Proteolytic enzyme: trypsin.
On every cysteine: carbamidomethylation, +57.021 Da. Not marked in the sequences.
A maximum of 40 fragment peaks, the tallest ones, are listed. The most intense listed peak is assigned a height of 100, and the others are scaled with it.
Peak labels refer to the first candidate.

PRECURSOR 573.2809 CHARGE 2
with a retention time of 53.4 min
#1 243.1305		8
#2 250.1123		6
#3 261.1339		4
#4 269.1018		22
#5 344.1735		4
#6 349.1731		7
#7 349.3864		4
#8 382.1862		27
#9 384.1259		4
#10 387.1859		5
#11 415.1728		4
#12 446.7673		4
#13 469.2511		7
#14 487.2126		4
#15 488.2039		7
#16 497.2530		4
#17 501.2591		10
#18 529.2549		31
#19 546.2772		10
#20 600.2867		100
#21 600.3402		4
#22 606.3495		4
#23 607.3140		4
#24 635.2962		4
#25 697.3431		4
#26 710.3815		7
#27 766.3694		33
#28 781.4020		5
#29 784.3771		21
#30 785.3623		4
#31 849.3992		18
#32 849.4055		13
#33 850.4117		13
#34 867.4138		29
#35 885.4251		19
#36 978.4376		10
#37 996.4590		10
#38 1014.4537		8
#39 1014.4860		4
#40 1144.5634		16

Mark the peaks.
y2-H2O	243.1305
b2	269.1018
y3-H2O	344.1735
b6^2+	349.1731
b3	382.1862
internal-HLFA	469.2511
a4	501.2591
b4	529.2549
y5	546.2772
b5	600.2867
b6	697.3431
b7-H2O	766.3694
b7	784.3771
b8-H2O	867.4138
b8	885.4251
b9-H2O	996.4590
b9	1014.4860

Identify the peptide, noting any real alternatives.
1. MHLFAPSTEL (99%)